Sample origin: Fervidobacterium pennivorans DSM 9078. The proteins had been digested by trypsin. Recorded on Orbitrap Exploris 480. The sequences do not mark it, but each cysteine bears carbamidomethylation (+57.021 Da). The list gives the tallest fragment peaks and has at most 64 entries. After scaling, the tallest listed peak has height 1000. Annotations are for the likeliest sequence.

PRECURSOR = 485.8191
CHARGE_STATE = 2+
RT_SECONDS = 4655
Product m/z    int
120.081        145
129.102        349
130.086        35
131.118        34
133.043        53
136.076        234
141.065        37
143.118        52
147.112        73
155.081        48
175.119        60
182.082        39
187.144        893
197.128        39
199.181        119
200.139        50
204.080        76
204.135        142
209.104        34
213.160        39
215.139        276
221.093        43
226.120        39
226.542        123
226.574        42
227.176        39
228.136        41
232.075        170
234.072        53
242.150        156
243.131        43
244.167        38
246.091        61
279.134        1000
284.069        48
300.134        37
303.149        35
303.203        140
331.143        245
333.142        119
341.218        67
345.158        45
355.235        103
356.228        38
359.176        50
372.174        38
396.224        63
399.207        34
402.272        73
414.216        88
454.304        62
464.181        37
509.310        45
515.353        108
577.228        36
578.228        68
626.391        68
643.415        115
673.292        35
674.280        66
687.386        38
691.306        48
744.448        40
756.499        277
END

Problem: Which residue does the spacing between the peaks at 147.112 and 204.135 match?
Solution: The spacing comes out at 57.023. That corresponds to glycine (G), residue mass 57.021.

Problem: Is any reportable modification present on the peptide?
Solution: None.

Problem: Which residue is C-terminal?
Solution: K, that is, lysine.

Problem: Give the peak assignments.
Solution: 147.112 = y1 +K, 204.135 = y2 +G, 303.203 = y3 +V, 402.272 = y4 +V, 515.353 = y5 +L, 643.415 = y6 +Q, 756.499 = y7 +L, 215.139 = b2 +TL, 129.102 = y1-H2O, 130.086 = y1-NH3, 626.391 = y6-NH3, 197.128 = b2-H2O, 187.144 = a2, 341.218 = int QLV, 355.235 = int LLQ, 454.304 = int LQLV

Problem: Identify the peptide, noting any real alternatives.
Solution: TLLQLVVGK
P(correct): 99%
Lower-ranked matches: -

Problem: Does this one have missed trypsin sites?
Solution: Missed cleavages: none.

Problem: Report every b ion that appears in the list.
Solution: b2.

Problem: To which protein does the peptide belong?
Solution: 4-diphosphocytidyl-2-methyl-D-erythritol synthase (Ferpe_0605, H9UB42), residues 36 to 44.

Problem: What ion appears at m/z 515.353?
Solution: m/z 515.353 corresponds to y5, i.e. the last 5 residues (LVVGK), charge 1+.